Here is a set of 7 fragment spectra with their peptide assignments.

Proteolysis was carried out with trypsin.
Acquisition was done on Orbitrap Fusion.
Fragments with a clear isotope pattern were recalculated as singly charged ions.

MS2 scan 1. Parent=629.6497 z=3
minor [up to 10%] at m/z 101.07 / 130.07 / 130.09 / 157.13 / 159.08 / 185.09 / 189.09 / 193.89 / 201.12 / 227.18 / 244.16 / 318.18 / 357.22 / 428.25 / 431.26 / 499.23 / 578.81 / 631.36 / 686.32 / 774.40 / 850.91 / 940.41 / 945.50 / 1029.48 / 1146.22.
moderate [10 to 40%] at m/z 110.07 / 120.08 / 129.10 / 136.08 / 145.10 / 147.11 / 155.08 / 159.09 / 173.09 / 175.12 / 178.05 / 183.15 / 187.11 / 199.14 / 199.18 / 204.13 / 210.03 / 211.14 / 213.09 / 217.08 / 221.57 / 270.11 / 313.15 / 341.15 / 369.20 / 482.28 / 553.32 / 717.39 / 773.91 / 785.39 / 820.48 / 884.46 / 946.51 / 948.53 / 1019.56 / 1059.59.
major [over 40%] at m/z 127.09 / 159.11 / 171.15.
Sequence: GPDAWGFHAQGPIALGHR (prob. 0.99)
Modified residues: none; Precursor neutral mass: 1885.927 Da
Annotated peaks: 101.07 imm Q; 110.07 imm H; 120.08 imm F; 127.09 a2; 155.08 b2; 159.09 imm W; 175.12 y1; 270.11 b3; 313.15 a4; 341.15 b4; 369.20 y3; 482.28 y4; 553.32 y5; 578.81 y11++; 773.91 y14++; 820.48 y8; 948.53 y9; 1019.56 y10

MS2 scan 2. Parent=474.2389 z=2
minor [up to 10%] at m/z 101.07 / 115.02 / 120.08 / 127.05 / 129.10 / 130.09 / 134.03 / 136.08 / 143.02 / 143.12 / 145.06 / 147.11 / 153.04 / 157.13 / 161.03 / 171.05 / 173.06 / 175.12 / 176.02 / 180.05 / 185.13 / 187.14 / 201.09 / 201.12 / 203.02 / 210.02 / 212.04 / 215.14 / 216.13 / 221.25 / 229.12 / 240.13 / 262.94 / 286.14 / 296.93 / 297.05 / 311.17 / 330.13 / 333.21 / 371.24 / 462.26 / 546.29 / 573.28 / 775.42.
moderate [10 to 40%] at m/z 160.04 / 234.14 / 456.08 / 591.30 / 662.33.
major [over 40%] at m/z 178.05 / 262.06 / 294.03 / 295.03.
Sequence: GDLAEEVSK (prob. 0.99)
Modified residues: none; Precursor neutral mass: 946.463 Da
Annotated peaks: 129.10 y1-H2O; 130.09 y1-NH3; 145.06 a2; 147.11 y1; 173.06 b2; 216.13 y2-H2O; 234.14 y2; 286.14 b3; 330.13 internal-AEE; 333.21 y3; 462.26 y4; 573.28 y5-H2O; 591.30 y5; 662.33 y6; 775.42 y7

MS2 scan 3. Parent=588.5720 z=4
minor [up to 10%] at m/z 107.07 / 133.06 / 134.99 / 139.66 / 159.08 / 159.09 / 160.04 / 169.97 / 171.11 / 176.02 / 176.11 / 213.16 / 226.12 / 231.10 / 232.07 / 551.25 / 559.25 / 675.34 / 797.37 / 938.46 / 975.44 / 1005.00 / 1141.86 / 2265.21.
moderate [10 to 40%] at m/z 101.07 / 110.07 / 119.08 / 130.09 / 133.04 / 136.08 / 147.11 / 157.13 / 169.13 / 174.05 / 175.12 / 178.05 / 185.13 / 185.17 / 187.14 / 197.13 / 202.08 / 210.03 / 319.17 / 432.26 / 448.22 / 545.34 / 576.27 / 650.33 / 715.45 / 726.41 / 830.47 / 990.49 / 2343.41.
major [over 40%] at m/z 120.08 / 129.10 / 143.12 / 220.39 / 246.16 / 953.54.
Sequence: VLIREDLNVPVKDGQVQSDAR (prob. 0.99)
Modified residues: none; Precursor neutral mass: 2350.259 Da
Annotated peaks: 101.07 imm Q; 175.12 y1; 185.17 a2; 213.16 b2; 246.16 y2; 448.22 y4; 559.25 y5-NH3; 576.27 y5; 650.33 y12++; 675.34 y6; 726.41 b6; 830.47 b15-NH3++; 953.54 b8; 975.44 y9; 1005.00 y18-NH3++

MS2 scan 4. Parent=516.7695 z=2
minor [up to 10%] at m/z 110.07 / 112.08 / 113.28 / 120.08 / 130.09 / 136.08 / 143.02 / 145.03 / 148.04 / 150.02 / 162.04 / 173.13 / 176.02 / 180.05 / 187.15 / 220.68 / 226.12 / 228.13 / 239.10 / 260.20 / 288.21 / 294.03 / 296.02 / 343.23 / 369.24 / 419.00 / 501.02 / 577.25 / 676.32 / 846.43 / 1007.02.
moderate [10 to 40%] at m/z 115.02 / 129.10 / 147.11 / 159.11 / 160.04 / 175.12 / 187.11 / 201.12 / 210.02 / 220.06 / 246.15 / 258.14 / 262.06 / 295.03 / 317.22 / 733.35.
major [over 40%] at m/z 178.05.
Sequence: SVLGVESDAR (prob. 0.99)
Modified residues: none; Precursor neutral mass: 1031.524 Da
Annotated peaks: 159.11 a2; 175.12 y1; 187.11 b2; 246.15 y2; 577.25 y5; 676.32 y6; 733.35 y7; 846.43 y8

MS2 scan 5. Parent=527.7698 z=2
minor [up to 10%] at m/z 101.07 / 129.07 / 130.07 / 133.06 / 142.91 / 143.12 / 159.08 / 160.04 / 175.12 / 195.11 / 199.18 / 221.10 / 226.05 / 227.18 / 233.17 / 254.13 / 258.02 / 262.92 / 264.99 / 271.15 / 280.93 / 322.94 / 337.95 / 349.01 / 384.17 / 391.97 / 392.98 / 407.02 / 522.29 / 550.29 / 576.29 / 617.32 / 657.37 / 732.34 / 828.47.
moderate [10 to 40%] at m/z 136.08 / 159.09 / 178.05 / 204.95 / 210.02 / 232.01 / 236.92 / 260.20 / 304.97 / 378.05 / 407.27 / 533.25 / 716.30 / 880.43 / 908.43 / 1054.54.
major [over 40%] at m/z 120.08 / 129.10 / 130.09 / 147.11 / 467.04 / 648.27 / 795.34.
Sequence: NRFDDFLK (prob. 0.98)
Modified residues: none; Precursor neutral mass: 1053.525 Da
Annotated peaks: 120.08 imm F; 129.10 y1-H2O; 130.09 y1-NH3; 147.11 y1; 254.13 b2-NH3; 260.20 y2; 271.15 b2; 407.27 y3; 522.29 y4; 533.25 b4; 648.27 b5; 795.34 b6; 880.43 a7; 908.43 b7; 1054.54 prec

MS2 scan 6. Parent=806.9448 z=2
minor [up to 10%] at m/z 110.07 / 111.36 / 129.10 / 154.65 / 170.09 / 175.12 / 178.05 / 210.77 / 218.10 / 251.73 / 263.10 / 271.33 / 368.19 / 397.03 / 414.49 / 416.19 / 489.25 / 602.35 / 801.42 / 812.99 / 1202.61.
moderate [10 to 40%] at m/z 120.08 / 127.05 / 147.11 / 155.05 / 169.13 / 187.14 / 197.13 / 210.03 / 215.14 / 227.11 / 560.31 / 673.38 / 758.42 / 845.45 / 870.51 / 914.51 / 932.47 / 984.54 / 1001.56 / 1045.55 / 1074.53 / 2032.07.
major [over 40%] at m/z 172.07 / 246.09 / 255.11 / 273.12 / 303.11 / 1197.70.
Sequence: NMGLPVSQLIVATNR (prob. 0.90)
Modified residues: none; Precursor neutral mass: 1611.875 Da
Annotated peaks: 175.12 y1; 218.10 a2; 246.09 b2; 303.11 b3; 416.19 b4; 560.31 y5; 984.54 y9-NH3; 1001.56 y9; 1197.70 y11

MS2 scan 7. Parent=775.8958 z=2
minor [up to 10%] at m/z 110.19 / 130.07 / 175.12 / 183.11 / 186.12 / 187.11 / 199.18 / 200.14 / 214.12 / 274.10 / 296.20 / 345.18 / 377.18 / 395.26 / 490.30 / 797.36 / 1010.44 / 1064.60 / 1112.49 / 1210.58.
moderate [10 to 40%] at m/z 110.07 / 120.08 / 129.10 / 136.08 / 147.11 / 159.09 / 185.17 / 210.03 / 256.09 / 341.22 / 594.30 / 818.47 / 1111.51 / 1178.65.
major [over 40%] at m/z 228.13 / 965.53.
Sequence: LNLVTVDSDFGGWK (prob. 0.90)
Modified residues: none; Precursor neutral mass: 1549.777 Da
Annotated peaks: 120.08 imm F; 129.10 y1-H2O; 147.11 y1; 159.09 imm W; 200.14 a2; 228.13 b2; 341.22 b3; 594.30 y5; 1010.44 y9; 1111.51 y10; 1210.58 y11